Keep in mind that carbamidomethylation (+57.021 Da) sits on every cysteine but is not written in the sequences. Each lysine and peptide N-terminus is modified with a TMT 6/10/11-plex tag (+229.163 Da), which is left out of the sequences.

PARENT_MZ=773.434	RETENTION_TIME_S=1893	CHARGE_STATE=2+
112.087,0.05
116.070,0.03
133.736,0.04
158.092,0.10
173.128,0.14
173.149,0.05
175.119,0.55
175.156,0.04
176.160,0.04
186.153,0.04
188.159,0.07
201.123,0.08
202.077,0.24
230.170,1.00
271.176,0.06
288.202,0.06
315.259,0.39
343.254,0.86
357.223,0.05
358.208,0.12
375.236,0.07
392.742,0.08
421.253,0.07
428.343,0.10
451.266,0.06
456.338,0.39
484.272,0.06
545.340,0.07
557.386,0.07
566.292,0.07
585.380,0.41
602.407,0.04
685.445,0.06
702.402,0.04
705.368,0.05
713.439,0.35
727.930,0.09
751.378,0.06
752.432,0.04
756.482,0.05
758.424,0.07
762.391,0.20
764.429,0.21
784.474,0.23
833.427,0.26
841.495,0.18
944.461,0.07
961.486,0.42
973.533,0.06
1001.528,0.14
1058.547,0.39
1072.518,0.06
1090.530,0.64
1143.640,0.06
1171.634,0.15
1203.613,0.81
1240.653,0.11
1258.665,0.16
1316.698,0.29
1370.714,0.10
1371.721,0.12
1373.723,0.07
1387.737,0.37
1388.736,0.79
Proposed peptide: LIEQAGCGISIR (confidence 99%)
Chemical formula: C63[13C]4H117N18[15N]O20S | Monoisotopic mass: 1544.8548 Da | Matched intensity: 76% | Precursor neutral mass: 1544.853 Da
Peak identities:
- 112.087: imm R-NH3
- 158.092: y(1)-NH3
- 173.128: int(IS-CO)
- 175.119: y(1)
- 201.123: int(IS)
- 230.170: tag ion
- 271.176: y(2)-NH3
- 288.202: y(2)
- 315.259: a(1)
- 343.254: b(1)
- 357.223: y(3)-H2O
- 358.208: y(3)-NH3
- 375.236: y(3)
- 428.343: a(2)
- 456.338: b(2)
- 545.340: y(5)
- 557.386: a(3)
- 585.380: b(3)
- 685.445: a(4)
- 705.368: y(6)
- 713.439: b(4)
- 756.482: a(5)
- 762.391: y(7)
- 764.429: p-H2O++
- 784.474: b(5)
- 833.427: y(8)
- 841.495: b(6)
- 944.461: y(9)-NH3
- 961.486: y(9)
- 973.533: a(7)
- 1001.528: b(7)
- 1058.547: b(8)
- 1072.518: y(10)-H2O
- 1090.530: y(10)
- 1143.640: a(9)
- 1171.634: b(9)
- 1203.613: y(11)
- 1240.653: b(10)-H2O
- 1258.665: b(10)

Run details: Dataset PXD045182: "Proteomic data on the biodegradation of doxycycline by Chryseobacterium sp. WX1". The analysed material came from Chryseobacterium sp. P567. Sample details: strain: WX1; material: cells; time: 24 h; medium: doxycycline degradation medium. The protein sample was treated with trypsin for digestion. Spectra were acquired by HCD fragmentation; the instrument was Orbitrap Exploris 480.